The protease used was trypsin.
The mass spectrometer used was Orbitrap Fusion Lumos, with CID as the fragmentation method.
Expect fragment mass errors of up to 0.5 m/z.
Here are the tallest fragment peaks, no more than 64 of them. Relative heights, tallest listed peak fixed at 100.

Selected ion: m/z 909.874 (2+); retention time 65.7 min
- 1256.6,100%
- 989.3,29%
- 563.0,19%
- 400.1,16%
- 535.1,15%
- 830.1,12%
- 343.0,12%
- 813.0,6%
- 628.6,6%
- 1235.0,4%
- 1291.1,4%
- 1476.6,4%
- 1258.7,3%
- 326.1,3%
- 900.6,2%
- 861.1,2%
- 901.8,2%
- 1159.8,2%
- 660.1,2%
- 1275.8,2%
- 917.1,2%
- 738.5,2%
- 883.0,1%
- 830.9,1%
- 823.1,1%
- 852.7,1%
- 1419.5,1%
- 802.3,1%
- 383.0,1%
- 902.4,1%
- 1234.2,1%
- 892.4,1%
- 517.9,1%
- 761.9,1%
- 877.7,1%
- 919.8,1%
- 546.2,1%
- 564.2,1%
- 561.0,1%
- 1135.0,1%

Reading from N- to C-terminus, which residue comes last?
Arginine (R).

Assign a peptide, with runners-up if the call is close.
NC[Nethylmaleimide]GYPGISPEDC[Nethylmaleimide]ASR
Confidence in the match: secure, 99%

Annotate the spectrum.
- y11, 1256.6
- y8, 989.3
- b4, 563.0
- b3, 400.1
- a4, 535.1
- b7, 830.1
- b2, 343.0
- b7-NH3, 813.0
- y11²⁺, 628.6
- y13, 1476.6
- b11, 1258.7
- b2-NH3, 326.1
- b4 iso1, 564.2